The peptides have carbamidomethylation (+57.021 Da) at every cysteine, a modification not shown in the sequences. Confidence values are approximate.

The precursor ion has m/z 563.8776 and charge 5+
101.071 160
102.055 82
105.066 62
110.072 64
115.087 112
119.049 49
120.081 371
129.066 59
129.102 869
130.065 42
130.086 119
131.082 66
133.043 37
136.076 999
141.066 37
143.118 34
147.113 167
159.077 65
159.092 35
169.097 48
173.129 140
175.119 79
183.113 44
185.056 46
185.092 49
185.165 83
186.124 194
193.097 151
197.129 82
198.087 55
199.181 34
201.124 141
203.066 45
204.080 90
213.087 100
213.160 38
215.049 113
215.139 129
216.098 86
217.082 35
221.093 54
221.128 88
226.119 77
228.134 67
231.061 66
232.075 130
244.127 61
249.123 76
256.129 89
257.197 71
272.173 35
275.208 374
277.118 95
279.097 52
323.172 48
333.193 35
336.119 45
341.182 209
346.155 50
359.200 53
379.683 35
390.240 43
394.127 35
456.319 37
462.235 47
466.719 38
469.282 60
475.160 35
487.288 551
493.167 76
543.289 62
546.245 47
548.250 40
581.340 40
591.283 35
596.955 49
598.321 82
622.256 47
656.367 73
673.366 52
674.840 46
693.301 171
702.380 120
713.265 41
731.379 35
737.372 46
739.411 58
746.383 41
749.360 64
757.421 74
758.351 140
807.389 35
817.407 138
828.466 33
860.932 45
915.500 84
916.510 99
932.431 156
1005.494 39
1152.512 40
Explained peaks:
101.071: imm(Q)
102.055: imm(E)
120.081: imm(F)
129.102: y1-H2O
130.086: y1-NH3
133.043: imm(C(cam))
136.076: imm(Y)
147.113: y1
204.080: a2
232.075: b2
257.197: y2-H2O
275.208: y2
333.193: int(GKF)
336.119: int(GYD)
341.182: int(PDK)
346.155: int(CGK)
394.127: int(YDD)
462.235: int(GKFE)
466.719: y8++
469.282: y4-H2O
487.288: y4
546.245: b5-H2O
548.250: y9++
598.321: y5-NH3
674.840: b12++
693.301: b6
702.380: y6
731.379: b13++
817.407: y7
860.932: b16++
932.431: y8
1005.494: y18++
1152.512: y10
Match: ACGKFEISAIRDLTTGYDDSQPDKK
Est. probability: 99%
Mods: only the fixed ones | Monoisotopic mass: 2814.3494 Da | Error: +0.8 ppm | Bond coverage: 13 of 24 | Protein: Phosphopentomutase (PGM2, Q96G03)

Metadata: The specimen is from Homo sapiens. The enzyme used for digestion was trypsin. The experiment used HCD for fragmentation.